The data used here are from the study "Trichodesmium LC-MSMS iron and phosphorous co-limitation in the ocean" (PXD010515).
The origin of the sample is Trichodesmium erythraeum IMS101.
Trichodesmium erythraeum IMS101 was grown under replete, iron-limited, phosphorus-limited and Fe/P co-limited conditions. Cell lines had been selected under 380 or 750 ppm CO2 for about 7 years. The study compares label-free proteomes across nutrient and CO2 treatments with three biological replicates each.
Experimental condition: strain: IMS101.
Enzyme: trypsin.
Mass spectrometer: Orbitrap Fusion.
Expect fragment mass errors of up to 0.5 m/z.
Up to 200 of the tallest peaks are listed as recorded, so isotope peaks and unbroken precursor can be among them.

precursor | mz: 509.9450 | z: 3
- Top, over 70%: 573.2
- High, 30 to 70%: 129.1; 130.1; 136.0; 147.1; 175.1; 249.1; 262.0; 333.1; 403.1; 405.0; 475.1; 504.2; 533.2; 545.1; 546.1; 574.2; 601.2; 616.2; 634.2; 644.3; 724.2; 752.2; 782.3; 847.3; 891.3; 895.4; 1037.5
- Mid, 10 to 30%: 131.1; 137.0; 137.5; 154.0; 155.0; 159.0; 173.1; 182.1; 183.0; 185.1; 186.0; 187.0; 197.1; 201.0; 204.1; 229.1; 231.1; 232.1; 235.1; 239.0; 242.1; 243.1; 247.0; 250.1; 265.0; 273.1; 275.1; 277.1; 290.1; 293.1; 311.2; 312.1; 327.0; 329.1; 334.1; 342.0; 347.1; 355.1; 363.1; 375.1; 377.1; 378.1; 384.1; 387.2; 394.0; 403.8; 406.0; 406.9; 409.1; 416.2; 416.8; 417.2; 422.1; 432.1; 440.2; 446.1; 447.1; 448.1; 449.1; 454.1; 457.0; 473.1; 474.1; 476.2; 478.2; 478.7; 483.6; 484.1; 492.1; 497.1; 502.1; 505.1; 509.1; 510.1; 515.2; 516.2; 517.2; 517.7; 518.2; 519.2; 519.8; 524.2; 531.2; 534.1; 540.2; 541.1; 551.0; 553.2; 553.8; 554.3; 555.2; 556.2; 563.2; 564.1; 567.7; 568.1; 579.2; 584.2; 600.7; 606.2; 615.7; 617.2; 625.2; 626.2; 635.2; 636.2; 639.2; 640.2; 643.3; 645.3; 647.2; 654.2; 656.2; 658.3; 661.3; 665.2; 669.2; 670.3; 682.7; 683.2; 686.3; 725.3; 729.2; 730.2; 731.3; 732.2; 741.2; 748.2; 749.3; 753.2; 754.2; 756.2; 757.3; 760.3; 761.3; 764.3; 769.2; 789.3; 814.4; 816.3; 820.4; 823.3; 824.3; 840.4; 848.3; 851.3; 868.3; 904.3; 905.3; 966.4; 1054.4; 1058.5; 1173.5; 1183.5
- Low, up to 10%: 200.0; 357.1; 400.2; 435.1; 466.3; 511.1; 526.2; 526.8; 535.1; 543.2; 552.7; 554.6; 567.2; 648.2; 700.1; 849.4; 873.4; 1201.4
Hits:
1. LQIDDEKLPLMGR | fairly high
PTMs: none; Molecular formula: C66H114N18O21S; Precursor mass error: +0.3 ppm; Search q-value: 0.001; Protein: DNA topoisomerase (ATP-hydrolyzing) (Tery_1901, Q114B8); Protein positions: 738-750; Taxon: Trichodesmium erythraeum; Residues whose order the peaks leave open: L1-Q2, D5-K7, P9-L10
Ions assigned: 175.1 y1; 232.1 y2; 363.1 y3; 573.2 y5; 686.3 y6; 1058.5 y9; 1173.5 y10; 644.3 y11++; 242.1 b2; 504.2 parent-H2O+++; 574.2 y5 isotope